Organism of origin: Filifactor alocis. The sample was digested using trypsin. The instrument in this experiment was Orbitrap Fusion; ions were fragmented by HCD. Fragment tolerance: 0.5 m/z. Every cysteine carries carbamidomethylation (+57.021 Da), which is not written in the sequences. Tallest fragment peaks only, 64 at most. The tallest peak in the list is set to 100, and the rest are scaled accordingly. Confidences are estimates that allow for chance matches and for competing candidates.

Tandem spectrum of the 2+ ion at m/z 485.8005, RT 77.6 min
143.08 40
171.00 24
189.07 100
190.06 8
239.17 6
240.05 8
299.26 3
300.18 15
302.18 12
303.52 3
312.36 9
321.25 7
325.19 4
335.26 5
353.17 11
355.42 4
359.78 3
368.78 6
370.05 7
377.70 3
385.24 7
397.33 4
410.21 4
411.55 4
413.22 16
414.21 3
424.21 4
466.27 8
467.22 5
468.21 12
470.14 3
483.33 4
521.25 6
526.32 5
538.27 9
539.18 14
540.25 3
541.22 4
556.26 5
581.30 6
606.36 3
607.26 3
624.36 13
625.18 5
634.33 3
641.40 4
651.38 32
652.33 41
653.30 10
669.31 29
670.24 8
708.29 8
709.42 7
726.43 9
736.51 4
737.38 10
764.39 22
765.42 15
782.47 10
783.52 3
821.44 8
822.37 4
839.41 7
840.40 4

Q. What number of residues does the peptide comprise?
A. Peptide length = 9 residues.

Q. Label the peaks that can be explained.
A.
189.07: y2 +GL
302.18: y3 +L
556.26: b5
669.31: b6 +L
782.47: b7 +L
839.41: b8 +G
171.00: y2-H2O
239.17: b2-H2O
240.05: b2-NH3
353.17: b3-NH3
468.21: b4-NH3
538.27: b5-H2O
539.18: b5-NH3
651.38: b6-H2O
652.33: b6-NH3
764.39: b7-H2O
821.44: b8-H2O
540.25: b5-NH3 13C
653.30: b6-NH3 13C
670.24: b6 13C
783.52: b7 13C
840.40: b8 13C

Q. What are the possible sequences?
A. QKIDALLGL 0.99

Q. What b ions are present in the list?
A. b5, b6, b7 and b8.

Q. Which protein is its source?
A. Glutaredoxin (HMPREF0389_00455, D6GS98), residues 68 to 76.